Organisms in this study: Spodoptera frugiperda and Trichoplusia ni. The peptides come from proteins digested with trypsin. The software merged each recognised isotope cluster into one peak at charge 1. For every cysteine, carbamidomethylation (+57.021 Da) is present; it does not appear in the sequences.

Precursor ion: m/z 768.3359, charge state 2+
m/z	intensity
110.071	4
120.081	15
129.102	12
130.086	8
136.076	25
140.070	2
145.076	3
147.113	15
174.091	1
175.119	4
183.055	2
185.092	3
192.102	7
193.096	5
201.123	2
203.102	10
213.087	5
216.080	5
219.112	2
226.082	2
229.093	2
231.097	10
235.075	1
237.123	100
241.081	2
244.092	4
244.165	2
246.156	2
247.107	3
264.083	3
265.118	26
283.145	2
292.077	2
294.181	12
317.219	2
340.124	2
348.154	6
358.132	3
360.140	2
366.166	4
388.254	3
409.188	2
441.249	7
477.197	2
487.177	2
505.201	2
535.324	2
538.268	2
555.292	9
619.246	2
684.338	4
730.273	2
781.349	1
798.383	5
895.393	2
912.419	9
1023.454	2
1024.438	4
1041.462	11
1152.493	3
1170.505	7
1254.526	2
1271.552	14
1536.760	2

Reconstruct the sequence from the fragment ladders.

A precursor at m/z 768.3359 with charge 2+ means a neutral mass of 1534.657 Da.

y series, C-terminal end first, starting from the mass of water plus a proton (19.018):
y1 147.113: +128.095 = K
y2 294.181: +147.068 = F
y3 441.249: +147.068 = F
y4 555.292: +114.043 = N
y5 684.338: +129.046 = E
y6 798.383: +114.045 = N
y7 912.419: +114.036 = N
y8 1041.462: +129.043 = E
y9 1170.505: +129.043 = E
y10 1271.552: +101.047 = T
The last y ion falls 264.11 short of MH+, which corresponds to a gap, perhaps T + Y

Take a proton (1.007) as the start and read the b series from the N-terminus:
b2 265.118: +264.111 = a gap, perhaps T + Y
b3 366.166: +101.048 = T

Reading, N- to C-terminus: [gap 264.111]TEENNENFFK (unresolved stretches are given as masses).

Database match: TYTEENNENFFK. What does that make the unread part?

264.111 Da is TY, whose residues add up to 264.111.
Peptide mass: 1534.658 Da (calculated).

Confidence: 99%
Fragment ions: 120.08: imm(F), 129.10: y1-H2O, 130.09: y1-NH3, 136.08: imm(Y), 147.11: y1, 203.10: TE-CO internal, 213.09: TE-H2O internal, 226.08: EN-H2O internal, 229.09: NN internal, 231.10: TE internal, 237.12: a2, 244.09: EN internal, 247.11: b2-H2O, 265.12: b2, 294.18: y2, 340.12: ENN-H2O internal, 348.15: b3-H2O, 358.13: ENN internal, 360.14: TEE internal, 366.17: b3, 409.19: NFF internal, 441.25: y3, 477.20: b4-H2O, 487.18: EENN internal, 505.20: NENF internal, 538.27: y4-NH3, 555.29: y4, 684.34: y5, 781.35: y6-NH3, 798.38: y6, 895.39: y7-NH3, 912.42: y7, 1023.45: y8-H2O, 1024.44: y8-NH3, 1041.46: y8, 1152.49: y9-H2O, 1170.51: y9, 1254.53: y10-NH3, 1271.55: y10